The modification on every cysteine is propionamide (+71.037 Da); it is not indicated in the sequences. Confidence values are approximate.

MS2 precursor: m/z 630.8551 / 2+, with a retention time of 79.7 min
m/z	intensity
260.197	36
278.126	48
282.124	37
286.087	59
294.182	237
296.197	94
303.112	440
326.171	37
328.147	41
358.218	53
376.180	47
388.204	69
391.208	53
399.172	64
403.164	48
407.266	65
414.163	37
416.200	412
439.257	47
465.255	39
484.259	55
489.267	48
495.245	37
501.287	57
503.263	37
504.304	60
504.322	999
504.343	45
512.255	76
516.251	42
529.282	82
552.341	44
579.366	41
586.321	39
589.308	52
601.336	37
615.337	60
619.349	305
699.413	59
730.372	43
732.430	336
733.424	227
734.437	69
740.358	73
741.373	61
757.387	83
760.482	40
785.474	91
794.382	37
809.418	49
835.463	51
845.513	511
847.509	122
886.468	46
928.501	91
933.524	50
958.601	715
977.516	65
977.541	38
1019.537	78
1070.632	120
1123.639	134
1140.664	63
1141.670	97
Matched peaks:
- 504.322: y4
- 958.601: y8
- 845.513: y7
- 303.112: b2
- 416.200: b3
- 732.430: y6
- 619.349: y5
- 294.182: y2
- 757.387: b6
- 529.282: b4
- 512.255: b4-NH3
- 740.358: b6-NH3
- 388.204: a3
- 407.266: y3
- 399.172: b3-NH3
- 286.087: b2-NH3
- 501.287: a4
- 439.257: int ILDP
- 601.336: y5-H2O
- 326.171: int LDP
Putative IDs:
- CQLILDPIFK (confident, 99%)
Modifications: only the fixed ones
Chemical formula: C59H97N13O15S
Calculated monoisotopic mass: 1259.6948 Da
Cleavages seen: 7 of 9
Source protein: Elongation factor 2 (EEF2, P13639)
Protein positions: 290-299

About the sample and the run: Origin (species): Homo sapiens. Pathological Tau was isolated from post-mortem brains of people with different tauopathies (Alzheimer disease, familial AD, chronic traumatic encephalopathy, corticobasal degeneration, Pick's disease, progressive supranuclear palsy, dementia with Lewy bodies) and healthy controls to map disease-specific post-translational modifications. This subset holds data-dependent acquisition runs of sarkosyl-insoluble Tau fractions from Alzheimer disease and chronic traumatic encephalopathy cases. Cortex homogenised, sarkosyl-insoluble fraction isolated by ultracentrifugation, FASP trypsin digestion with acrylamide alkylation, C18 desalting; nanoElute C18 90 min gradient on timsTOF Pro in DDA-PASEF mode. Experimental condition: material: cerebral cortex; clinical group: Alzheimer disease; extract: sarkosyl-insoluble fraction. The proteins were cleaved with trypsin. Measured on timsTOF Pro.